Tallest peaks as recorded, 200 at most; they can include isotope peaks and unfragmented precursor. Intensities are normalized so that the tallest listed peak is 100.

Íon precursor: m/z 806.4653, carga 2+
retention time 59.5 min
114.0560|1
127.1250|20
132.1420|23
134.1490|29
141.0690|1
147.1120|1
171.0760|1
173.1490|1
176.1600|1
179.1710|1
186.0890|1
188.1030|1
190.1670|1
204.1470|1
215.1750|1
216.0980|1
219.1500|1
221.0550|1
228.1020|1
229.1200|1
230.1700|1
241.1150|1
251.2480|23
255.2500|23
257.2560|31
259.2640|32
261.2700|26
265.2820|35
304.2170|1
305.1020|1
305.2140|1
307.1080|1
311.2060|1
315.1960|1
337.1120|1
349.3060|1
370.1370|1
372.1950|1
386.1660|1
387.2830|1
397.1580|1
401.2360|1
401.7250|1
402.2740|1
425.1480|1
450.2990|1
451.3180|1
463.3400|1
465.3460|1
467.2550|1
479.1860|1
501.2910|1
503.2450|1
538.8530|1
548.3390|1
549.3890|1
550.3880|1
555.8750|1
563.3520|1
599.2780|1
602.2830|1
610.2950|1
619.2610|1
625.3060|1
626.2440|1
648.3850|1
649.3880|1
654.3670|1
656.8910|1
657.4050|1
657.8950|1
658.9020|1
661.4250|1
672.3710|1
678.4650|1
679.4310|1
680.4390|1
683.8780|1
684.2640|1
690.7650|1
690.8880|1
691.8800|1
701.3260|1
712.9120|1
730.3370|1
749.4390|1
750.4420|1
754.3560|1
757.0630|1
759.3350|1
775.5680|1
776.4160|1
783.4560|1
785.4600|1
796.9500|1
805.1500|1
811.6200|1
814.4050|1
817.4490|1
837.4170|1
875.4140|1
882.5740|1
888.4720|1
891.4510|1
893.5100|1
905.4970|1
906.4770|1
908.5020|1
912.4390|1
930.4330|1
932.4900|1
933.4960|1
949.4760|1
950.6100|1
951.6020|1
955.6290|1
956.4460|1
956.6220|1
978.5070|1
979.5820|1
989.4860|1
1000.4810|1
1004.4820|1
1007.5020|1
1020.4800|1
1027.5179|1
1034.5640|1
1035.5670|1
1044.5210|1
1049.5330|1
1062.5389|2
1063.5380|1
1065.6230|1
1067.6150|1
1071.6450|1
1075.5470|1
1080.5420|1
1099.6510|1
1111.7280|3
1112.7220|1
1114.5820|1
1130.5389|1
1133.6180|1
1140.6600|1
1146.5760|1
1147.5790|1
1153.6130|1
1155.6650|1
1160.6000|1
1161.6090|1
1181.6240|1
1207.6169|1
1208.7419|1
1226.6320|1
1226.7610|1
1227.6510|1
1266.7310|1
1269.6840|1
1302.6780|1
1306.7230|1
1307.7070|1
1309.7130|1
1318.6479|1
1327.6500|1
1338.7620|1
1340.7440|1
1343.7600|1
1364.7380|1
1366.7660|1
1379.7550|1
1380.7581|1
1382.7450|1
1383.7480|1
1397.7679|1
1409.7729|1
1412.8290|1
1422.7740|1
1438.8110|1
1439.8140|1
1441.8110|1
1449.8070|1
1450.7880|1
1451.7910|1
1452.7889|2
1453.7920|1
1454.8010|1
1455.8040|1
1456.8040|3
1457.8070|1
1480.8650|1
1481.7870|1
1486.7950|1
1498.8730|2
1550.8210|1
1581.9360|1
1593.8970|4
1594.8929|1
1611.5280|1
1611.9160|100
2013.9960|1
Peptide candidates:
1. [Acetyl]-AGQSDK[TMTpro]EVK[TMTpro]	0.90
Mods: acetylation on the N-terminus, a TMTpro tag on K6 and a TMTpro tag on K9
Calculated mass: 1610.9125 Da
Error: +2.2 ppm
Measured neutral mass: 1610.916 Da
Fragment matches:
114.0560  b1
127.1250  tag reporter
132.1420  tag reporter
134.1490  tag reporter
171.0760  b2
305.2140  whole tag
386.1660  b4
451.3180  y1
467.2550  b6 2+
550.3880  y2
657.4050  y6 2+
661.4250  y3-H2O
679.4310  y3
680.4390  y3 M+1
712.9120  y7-NH3 2+
905.4970  a6
933.4960  b6
1044.5210  b7-H2O
1062.5389  b7
1063.5380  b7 M+1
1111.7280  y4
1112.7220  y4 M+1
1133.6180  a8
1161.6090  b8
1208.7419  y5-H2O
1226.7610  y5
1480.8650  y8-H2O
1498.8730  y8
1611.9160  precursor

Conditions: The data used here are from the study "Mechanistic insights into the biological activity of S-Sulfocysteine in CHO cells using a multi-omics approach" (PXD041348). Sample: Cricetulus griseus. The sample: run type: fraction series; strain: CHO-K1 GS; material: cells; extract: tryptic peptides, high pH reversed-phase fraction; fraction: fraction 1. Enzymatic digestion was performed using trypsin. The mass spectrometer was timsTOF Pro.